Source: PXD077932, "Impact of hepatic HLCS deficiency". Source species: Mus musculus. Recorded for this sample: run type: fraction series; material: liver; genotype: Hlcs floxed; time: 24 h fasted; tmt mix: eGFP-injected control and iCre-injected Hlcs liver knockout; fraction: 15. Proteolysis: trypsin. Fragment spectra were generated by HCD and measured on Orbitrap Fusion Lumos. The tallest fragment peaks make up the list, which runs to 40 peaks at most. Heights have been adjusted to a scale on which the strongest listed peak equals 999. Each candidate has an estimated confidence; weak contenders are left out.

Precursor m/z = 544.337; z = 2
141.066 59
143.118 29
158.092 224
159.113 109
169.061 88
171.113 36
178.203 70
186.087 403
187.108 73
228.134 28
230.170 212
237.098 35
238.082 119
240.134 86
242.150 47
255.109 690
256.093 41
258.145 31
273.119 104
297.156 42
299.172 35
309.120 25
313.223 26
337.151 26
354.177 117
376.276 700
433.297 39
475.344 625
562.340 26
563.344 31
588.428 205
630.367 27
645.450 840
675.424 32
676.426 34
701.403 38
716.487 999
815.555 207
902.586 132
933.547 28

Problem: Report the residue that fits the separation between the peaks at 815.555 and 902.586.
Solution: The two peaks differ by 87.031; this matches serine (S), residue mass 87.032.

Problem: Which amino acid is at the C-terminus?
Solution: Lysine, i.e. K.

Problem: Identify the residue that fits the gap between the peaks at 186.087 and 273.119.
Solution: Taking the difference yields 87.032, in agreement with serine (S), residue mass 87.032.

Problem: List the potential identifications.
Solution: NASVAGLVK[TMT6plex] (99%)

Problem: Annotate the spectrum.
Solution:
143.118: internal-VA-CO
158.092: a2
159.113: internal-SV-CO
169.061: b2-NH3
171.113: internal-VA
186.087: b2
187.108: internal-SV
228.134: internal-VAG
230.170: intact tag
240.134: internal-ASV-H2O
242.150: internal-AGL
255.109: b3-H2O
256.093: b3-NH3
258.145: internal-ASV
273.119: b3
354.177: b4-H2O
376.276: y1
475.344: y2
588.428: y3
645.450: y4
716.487: y5
815.555: y6
902.586: y7

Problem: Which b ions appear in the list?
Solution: b2 and b3.